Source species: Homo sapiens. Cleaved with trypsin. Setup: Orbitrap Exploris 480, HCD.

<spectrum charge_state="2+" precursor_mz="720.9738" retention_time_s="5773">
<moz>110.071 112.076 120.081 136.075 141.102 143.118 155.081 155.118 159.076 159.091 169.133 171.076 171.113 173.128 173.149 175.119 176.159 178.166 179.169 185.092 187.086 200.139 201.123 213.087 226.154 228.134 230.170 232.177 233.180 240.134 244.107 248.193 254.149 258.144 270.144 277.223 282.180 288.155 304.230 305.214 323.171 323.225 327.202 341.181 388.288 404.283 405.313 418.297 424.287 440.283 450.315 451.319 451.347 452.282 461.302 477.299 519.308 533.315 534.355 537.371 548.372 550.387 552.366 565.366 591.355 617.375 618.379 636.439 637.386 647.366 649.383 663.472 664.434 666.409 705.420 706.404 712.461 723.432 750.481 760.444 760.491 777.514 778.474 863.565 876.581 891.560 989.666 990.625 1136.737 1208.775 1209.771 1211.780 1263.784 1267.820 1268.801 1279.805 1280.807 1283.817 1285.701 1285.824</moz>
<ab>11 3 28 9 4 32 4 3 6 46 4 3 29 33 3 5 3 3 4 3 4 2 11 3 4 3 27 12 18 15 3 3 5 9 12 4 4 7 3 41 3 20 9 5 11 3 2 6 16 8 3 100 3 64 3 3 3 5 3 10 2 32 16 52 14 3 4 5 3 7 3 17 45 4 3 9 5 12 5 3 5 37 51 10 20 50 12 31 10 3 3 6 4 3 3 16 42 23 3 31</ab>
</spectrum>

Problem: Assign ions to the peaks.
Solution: 451.319 [y(1) +K[TMTpro]] | 550.387 [y(2) +V] | 663.472 [y(3) +L] | 777.514 [y(4) +N] | 876.581 [y(5) +V] | 989.666 [y(6) +L] | 452.282 [b(1) +[TMTpro]-F] | 565.366 [b(2) +L] | 664.434 [b(3) +V] | 778.474 [b(4) +N] | 891.560 [b(5) +L] | 990.625 [b(6) +V] | 760.491 [y(4)-NH3] | 424.287 [a(1)] | 537.371 [a(2)] | 636.439 [a(3)] | 750.481 [a(4)] | 863.565 [a(5)] | 712.461 [precursor-NH3^2] | 200.139 [int. NL-CO] | 228.134 [int. NL] | 327.202 [int. LVN] | 440.283 [int. LVNL] | 120.081 [imm. F] | 305.214 [cleaved tag]

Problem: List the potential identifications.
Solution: [TMTpro]-FLVNLVK[TMTpro]
Probability: 0.99

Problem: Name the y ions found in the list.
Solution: y1, y2, y3, y4, y5 and y6.

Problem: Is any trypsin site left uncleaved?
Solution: None.

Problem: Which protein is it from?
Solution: Afamin (AFM, P43652), residues 550 to 556.